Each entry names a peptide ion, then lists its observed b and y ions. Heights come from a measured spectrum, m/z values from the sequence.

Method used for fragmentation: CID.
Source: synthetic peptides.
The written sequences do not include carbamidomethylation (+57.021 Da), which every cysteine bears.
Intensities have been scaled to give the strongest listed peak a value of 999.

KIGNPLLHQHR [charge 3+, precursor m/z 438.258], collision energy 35
175.119 68 y1
207.129 2 b4²⁺
242.186 17 b2
255.655 13 b5²⁺
289.151 98 y4²⁺
299.208 15 b3
312.178 59 y2
312.197 59 b6²⁺
345.693 51 y5²⁺
402.235 21 y6²⁺
413.251 64 b4
440.236 11 y3
450.762 103 y7²⁺
501.298 41 b9²⁺
507.783 22 y8²⁺
510.303 42 b5
536.294 421 y9²⁺
569.828 59 b10²⁺
577.295 151 y4
592.836 999 y10²⁺
623.388 60 b6
690.379 95 y5
736.472 41 b7
803.464 5 y6
873.531 6 b8
900.516 7 y7
1001.589 2 b9
1014.559 1 y8

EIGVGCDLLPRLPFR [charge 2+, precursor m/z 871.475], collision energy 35
243.134 1 b2
300.155 22 b3
322.187 13 y2
399.224 33 b4
419.240 151 y3
456.245 22 b5
506.327 621 y8²⁺
532.324 101 y4
563.840 49 y9²⁺
616.276 7 b6
643.856 81 y10²⁺
662.358 8 b12²⁺
672.366 108 y11²⁺
688.425 31 y5
731.303 86 b7
750.411 92 y13²⁺
784.419 59 b14²⁺
785.478 254 y6
806.953 999 y14²⁺
844.387 160 b8
898.562 55 y7
957.471 89 b9
1011.646 403 y8
1054.524 21 b10
1126.673 30 y9
1210.625 58 b11
1286.704 14 y10
1323.709 100 b12
1343.725 38 y11
1420.762 13 b13
1499.815 13 y13
1567.830 164 b14
1612.899 10 y14

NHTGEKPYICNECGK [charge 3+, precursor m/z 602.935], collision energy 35
177.082 4 b3²⁺
204.134 16 y2
205.593 3 b4²⁺
247.107 4 y4²⁺
252.109 189 b2
270.114 11 b5²⁺
304.129 10 y5²⁺
334.162 4 b6²⁺
353.157 43 b3
364.165 73 y3
382.688 7 b7²⁺
384.144 15 y6²⁺
410.178 14 b4
464.220 40 b8²⁺
493.208 41 y4
520.762 87 b9²⁺
522.218 94 y8²⁺
539.221 74 b5
570.744 526 y9²⁺
607.250 9 y5
634.792 70 y10²⁺
657.798 8 b11²⁺
667.316 40 b6
699.313 57 y11²⁺
722.320 69 b12²⁺
727.824 716 y12²⁺
764.369 30 b7
767.281 142 y6
778.348 999 y13²⁺
802.335 39 b13²⁺
830.846 62 b14²⁺
846.877 42 y14²⁺
880.365 59 y7
927.432 6 b8
1040.516 9 b9
1043.428 13 y8
1140.481 49 y9
1200.547 1 b10
1268.576 2 y10
1314.590 2 b11